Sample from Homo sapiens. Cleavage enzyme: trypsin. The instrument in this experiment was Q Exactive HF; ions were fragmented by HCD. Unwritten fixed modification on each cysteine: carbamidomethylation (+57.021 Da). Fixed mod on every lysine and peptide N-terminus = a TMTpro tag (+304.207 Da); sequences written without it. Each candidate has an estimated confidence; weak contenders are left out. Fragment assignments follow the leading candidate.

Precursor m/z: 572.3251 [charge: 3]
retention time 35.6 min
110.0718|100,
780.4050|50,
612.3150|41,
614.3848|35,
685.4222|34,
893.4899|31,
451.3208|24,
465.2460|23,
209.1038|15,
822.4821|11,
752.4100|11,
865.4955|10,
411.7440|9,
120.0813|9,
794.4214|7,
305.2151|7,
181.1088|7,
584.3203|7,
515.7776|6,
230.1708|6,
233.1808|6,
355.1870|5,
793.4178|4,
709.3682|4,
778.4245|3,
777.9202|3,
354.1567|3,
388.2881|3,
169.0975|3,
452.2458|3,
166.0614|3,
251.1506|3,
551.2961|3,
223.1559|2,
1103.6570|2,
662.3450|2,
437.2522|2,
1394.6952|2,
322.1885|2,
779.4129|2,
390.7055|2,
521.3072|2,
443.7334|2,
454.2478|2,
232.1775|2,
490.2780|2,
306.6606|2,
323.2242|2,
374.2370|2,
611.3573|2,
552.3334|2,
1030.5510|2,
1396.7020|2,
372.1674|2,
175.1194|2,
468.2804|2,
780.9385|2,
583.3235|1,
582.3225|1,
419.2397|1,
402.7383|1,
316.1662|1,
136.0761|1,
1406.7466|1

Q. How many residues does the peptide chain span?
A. A total of 9 residues.

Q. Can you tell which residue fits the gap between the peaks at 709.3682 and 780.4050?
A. The peaks are 71.0368 apart, matching alanine (A) with residue mass 71.0371.

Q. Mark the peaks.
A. 451.3208 is y1 +K, 614.3848 is y2 +Y, 685.4222 is y3 +A, 822.4821 is y4 +H, 411.7440 is y4++, 1103.6570 is y7 +PAI, 552.3334 is y7++, 465.2460 is b1 +C, 612.3150 is b2 +F, 709.3682 is b3 +P, 780.4050 is b4 +A, 893.4899 is b5 +I, 1030.5510 is b6 +H, 515.7776 is b6++, 551.2961 is b7++ +A, 437.2522 is a1, 584.3203 is a2, 752.4100 is a4, 865.4955 is a5, 169.0975 is int(PA), 181.1088 is int(HA-CO), 209.1038 is int(HA), 223.1559 is int(IH-CO), 251.1506 is int(IH), 316.1662 is int(FPA), 322.1885 is int(AIH), 372.1674 is int(HAY), 419.2397 is int(PAIH), 490.2780 is int(PAIHA), 110.0718 is immonium H, 120.0813 is immonium F, 136.0761 is immonium Y, 305.2151 is intact tag

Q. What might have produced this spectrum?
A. CFPAIHAYK
Estimated confidence: confident, 99%

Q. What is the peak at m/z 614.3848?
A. The m/z 614.3848 peak is y2, meaning the last 2 residues (YK), charge 1+.

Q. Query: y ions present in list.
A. y1, y2, y3, y4 and y7.